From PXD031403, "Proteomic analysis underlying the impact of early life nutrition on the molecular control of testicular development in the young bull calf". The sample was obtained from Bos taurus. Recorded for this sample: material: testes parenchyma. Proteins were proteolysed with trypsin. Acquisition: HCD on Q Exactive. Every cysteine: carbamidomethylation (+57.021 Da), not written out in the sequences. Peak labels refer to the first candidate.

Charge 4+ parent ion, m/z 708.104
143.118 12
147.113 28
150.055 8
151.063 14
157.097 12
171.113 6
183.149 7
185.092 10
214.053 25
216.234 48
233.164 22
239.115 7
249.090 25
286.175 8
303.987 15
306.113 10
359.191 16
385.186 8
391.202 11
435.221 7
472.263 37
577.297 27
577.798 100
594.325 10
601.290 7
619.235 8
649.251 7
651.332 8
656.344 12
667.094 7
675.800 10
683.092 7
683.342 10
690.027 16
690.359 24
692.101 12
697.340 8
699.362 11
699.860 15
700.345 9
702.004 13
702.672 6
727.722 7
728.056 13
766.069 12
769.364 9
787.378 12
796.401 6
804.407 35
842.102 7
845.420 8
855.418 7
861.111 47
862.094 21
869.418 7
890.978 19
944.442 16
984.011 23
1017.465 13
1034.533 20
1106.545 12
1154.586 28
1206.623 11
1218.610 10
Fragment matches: y(1) = 147.11; y(8)++ = 472.26; y(15)++ = 890.98; y(15)+++ = 594.33; y(17)++ = 984.01; y(17)+++ = 656.34; y(18)++ = 1034.53; y(18)+++ = 690.03; y(19)+++ = 727.72; y(20)+++ = 766.07; y(21)+++ = 804.41; y(22)+++ = 842.10; y(23)+++ = 861.11; b(2) = 249.09; b(3) = 306.11; b(6) = 649.25; b(2)-CH4SO = 185.09; precursor-CH4SO++++ = 692.10; y(18)+++ 13C = 690.36; y(19)+++ 13C = 728.06
First choice: TM(ox)GIDDLTGEPLVQREDDRPETVVK 0.90
Mods: oxidation on M2; Intensity explained: 37%; Backbone bonds with an ion: 10 of 24; Source protein: GTP:AMP phosphotransferase AK3, mitochondrial (AK3, P08760); Location: 147-171; Species: Bos taurus; Residues the ladder does not order: T1-M2, G9-E10, P11-D17, D18-V24